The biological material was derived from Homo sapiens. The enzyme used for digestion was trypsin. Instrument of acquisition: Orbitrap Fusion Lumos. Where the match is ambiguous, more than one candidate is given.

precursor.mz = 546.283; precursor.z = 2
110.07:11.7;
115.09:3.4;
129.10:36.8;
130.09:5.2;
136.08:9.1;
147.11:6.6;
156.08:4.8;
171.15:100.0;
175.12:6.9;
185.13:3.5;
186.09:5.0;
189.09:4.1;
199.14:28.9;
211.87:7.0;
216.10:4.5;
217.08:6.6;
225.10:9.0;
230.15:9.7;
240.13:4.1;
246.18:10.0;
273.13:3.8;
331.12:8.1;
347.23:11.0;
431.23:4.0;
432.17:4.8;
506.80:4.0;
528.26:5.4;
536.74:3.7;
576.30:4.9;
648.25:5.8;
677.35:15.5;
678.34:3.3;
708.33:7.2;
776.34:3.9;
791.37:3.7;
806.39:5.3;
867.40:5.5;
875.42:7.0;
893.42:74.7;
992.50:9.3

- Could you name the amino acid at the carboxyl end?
  Valine, i.e. V.

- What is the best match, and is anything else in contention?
  #1 VVSETNDTKV (confidence 0.99)

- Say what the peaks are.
  171.15 a2, 893.42 y8, 199.14 b2, 677.35 y6, 347.23 y3, 246.18 y2, 230.15 int. TK, 992.50 y9, 331.12 int. TND, 875.42 y8-H2O, 217.08 int. SE, 806.39 y7, 576.30 y5, 432.17 int. SETN, 216.10 int. TN, 189.09 int. SE-CO

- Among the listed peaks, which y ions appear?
  y2, y3, y5, y6, y7, y8 and y9.

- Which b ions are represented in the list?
  b2.

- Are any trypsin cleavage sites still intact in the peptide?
  Count: 1. Location: after K9.